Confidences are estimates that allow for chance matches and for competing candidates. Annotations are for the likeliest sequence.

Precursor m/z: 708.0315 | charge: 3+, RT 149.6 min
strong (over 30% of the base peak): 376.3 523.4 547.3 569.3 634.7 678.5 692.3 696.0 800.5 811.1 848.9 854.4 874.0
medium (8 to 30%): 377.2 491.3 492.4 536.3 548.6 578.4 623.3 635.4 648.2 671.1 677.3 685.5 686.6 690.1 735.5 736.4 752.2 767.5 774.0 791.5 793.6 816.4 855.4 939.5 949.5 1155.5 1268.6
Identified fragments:
874.0 → b13++
800.5 → b12++
376.3 → y1
523.4 → y2
634.7 → b9++
678.5 → b10++
854.4 → y5
569.3 → b8-H2O++
774.0 → y11-H2O++
578.4 → b8++
767.5 → y4
1155.5 → b8
1268.6 → b9
855.4 → y5 isotope
377.2 → y1 isotope
791.5 → b12-H2O++
949.5 → y6-H2O
939.5 → b6
Proposed peptide: [TMT6plex]-QISSFM[Oxidation]SEISDEFK[TMT6plex]
Certainty: 0.99
Runners-up: none
PTMs: a TMT 6/10/11-plex tag on the N-terminus, oxidation on M6 and a TMT 6/10/11-plex tag on K14
Precursor mass error: +1.0 ppm
Matched intensity: 57%
Bonds covered: 6 of 13
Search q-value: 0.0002
Organism: Homo sapiens
Measured neutral mass: 2121.073 Da
Residues whose order the peaks leave open: Q1-M6, S7-E8, D11-E12

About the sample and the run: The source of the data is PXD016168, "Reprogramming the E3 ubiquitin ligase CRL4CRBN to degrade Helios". The sample was sourced from Homo sapiens. Sample details: run type: fraction series; strain: Jurkat; material: cells; health: T-cell acute lymphoblastic leukemia cell line; time: 4 hours; tmt channels: vehicle (DMSO) x3, ALV1 1 µM, ALV2 1 µM; fraction: 1. Protein digestion was performed with trypsin. Tandem mass spectra were obtained on Orbitrap Fusion Lumos by means of CID fragmentation. Fragment tolerance: 0.5 m/z.